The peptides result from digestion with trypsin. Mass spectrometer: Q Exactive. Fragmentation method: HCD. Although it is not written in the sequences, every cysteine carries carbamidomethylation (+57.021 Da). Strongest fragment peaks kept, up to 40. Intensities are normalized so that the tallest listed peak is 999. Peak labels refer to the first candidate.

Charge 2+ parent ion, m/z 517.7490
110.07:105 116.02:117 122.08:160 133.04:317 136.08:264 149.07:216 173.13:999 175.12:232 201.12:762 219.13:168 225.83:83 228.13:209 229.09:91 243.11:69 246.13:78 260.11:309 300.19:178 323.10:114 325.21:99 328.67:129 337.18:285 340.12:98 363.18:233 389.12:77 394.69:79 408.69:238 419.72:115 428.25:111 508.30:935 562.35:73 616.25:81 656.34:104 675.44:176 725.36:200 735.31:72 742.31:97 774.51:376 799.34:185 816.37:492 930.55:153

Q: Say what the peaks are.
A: 219.13 -> y2 +LS, 735.31 -> y6, 201.12 -> b2 +SL, 300.19 -> b3 +V, 428.25 -> b4 +Q, 656.34 -> b6 +NN, 816.37 -> b7 +C, 799.34 -> b7-NH3, 173.13 -> a2, 389.12 -> int NNC, 133.04 -> imm C(cam)

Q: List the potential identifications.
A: SLVQNNCLS
Confidence: 98%